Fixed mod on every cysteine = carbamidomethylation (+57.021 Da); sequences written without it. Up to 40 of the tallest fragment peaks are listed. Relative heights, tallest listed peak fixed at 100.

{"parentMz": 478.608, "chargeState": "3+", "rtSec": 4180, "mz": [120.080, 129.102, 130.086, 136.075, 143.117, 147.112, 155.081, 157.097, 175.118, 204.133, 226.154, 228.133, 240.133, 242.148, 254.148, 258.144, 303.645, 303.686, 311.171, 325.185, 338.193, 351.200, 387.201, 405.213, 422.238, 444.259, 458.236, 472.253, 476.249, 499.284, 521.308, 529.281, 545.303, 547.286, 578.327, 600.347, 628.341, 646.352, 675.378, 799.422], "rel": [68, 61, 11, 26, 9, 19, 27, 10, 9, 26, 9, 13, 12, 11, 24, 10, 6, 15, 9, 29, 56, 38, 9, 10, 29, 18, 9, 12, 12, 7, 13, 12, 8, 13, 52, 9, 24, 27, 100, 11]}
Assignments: 120.080 = immonium F, 129.102 = y1-H2O, 130.086 = y1-NH3, 147.112 = y1, 155.081 = int PG, 157.097 = int GV, 204.133 = y2, 228.133 = int GVA, 240.133 = b2-H2O, 242.148 = int AVA, 254.148 = int PGV, 258.144 = b2, 311.171 = b3-H2O, 325.185 = int PGVA, 338.193 = y7++, 351.200 = y3, 405.213 = y4-NH3, 422.238 = y4, 472.253 = int PGVAF, 499.284 = b5, 521.308 = y5, 578.327 = y6, 628.341 = b6-H2O, 646.352 = b6, 675.378 = y7
Peptide matches:
1. EKAVAFIPGVAFGK (very strong, 99%)
Mods: none
Chemical formula: C69H108N16O17
Monoisotopic mass: 1432.8078 Da
Protein match: Aminotransferase (IGS65_007805, A0AAX1K1Z3)
Residues: 345-358
Residues whose order the peaks leave open: E1-K2, A3-A5

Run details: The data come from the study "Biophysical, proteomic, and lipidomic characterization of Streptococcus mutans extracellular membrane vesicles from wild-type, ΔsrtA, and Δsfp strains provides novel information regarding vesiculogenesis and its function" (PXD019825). The sample originates from Streptococcus mutans serotype C. Sample details: material: cytoplasmic membrane; medium: Terleckyj defined medium; genotype: wild type. Peptides were produced with trypsin as the protease. The measurements were made on Q Exactive HF.